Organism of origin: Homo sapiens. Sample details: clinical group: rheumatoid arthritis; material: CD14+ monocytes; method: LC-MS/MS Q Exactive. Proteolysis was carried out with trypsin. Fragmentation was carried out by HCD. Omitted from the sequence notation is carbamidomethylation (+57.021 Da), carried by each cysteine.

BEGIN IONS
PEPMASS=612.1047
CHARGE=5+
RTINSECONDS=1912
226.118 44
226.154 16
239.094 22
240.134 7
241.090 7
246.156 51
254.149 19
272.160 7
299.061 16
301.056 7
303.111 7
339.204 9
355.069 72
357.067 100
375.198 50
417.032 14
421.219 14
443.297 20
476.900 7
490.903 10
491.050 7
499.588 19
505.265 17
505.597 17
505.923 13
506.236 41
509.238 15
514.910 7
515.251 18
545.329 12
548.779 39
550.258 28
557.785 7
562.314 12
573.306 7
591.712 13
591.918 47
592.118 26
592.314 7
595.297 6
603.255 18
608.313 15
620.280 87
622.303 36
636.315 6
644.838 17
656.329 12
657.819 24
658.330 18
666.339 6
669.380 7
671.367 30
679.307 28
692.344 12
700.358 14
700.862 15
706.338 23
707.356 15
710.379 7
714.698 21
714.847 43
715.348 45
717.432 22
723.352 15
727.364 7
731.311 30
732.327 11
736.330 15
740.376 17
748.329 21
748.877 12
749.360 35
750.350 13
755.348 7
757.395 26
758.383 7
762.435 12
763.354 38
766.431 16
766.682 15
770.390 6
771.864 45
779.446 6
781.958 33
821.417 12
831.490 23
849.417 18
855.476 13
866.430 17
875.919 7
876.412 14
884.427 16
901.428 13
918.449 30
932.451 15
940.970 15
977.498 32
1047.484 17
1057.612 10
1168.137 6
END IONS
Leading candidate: RTYEEGLKHEANNPQLKEGLQNMEAR as its M+1 isotope (confidence 90%)
Modified residues: none; Elemental formula: C128H207N41O44S; Calculated monoisotopic mass: 3054.4941 Da; Share of listed intensity explained: 53%; Cleavages seen: 20 of 25; Protein match: Stress-induced-phosphoprotein 1 (STIP1, P31948); Organism: Homo sapiens; Neutral mass: 3055.487 Da (M+1 peak); Stretches of unproven order: R1-Y3, P14-Q15, G19-L20, A25-R26
Explained peaks: y(2) +AR = 246.156, y(3) +E = 375.198, y(4) +M = 506.236, y(5) +N = 620.280, y(6) +Q = 748.329, y(8) +GL = 918.449, y(9) +E = 1047.484, y(11)++ +LK = 644.838, y(13)++ +PQ = 757.395, y(13)+++ = 505.265, b(3) +RTY = 421.219, b(4) +E = 550.258, b(5) +E = 679.307, b(6) +G = 736.330, b(7) +L = 849.417, b(8) +K = 977.498, b(9)++ +H = 557.785, b(10)++ +E = 622.303, b(11)++ +A = 657.819, b(12)++ +N = 714.847, b(12)+++ = 476.900, b(13)++ +N = 771.864, b(13)+++ = 514.910, b(15)++ +PQ = 884.427, b(16)++ +L = 940.970, y(5)-NH3 = 603.255, y(6)-NH3 = 731.311, y(8)-NH3 = 901.428, y(9)-H2O++ = 515.251, y(11)-NH3++ = 636.315, y(12)-NH3++ = 700.358, y(13)-NH3++ = 748.877, b(9)-H2O++ = 548.779, b(12)-NH3++ = 706.338, b(13)-NH3++ = 763.354, b(15)-NH3++ = 875.919, b(16)-NH3++ = 932.451, a(7) = 821.417, precursor-H2O^5 = 608.313, PQ internal = 226.118, PQL internal = 339.204, y(13)+++ 13C = 505.597, y(12)-NH3++ 13C = 700.862, b(12)++ 13C = 715.348